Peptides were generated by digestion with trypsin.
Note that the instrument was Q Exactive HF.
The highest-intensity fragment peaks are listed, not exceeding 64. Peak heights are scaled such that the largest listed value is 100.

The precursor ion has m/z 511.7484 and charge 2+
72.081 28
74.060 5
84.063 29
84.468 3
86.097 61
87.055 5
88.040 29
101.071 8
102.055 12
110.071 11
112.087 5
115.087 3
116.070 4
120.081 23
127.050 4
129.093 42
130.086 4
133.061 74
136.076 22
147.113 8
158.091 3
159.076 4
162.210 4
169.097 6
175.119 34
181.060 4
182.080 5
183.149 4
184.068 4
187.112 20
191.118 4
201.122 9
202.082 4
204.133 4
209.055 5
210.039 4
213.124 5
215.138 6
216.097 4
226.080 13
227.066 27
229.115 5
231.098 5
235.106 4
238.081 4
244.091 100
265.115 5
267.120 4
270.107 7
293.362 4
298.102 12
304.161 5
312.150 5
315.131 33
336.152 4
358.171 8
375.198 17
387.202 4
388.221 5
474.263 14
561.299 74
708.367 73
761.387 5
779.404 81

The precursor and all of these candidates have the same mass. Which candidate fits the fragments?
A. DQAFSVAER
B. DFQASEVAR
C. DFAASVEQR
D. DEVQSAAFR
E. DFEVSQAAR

Candidate A, DQAFSVAER. Matches among the b and y ions: 9 for A, 3 for B, 1 for C, 1 for D and 1 for E.

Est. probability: 99%
Peak identities: 175.12 (y_1) | 304.16 (y_2) | 375.20 (y_3) | 474.26 (y_4) | 561.30 (y_5) | 708.37 (y_6) | 779.40 (y_7) | 244.09 (b_2) | 315.13 (b_3) | 158.09 (y_1-NH3) | 358.17 (y_3-NH3) | 761.39 (y_7-H2O) | 226.08 (b_2-H2O) | 227.07 (b_2-NH3) | 298.10 (b_3-NH3) | 88.04 (a_1) | 216.10 (a_2) | 235.11 (internal FS) | 72.08 (imm. V) | 101.07 (imm. Q) | 102.06 (imm. E) | 112.09 (imm. R-NH3) | 120.08 (imm. F)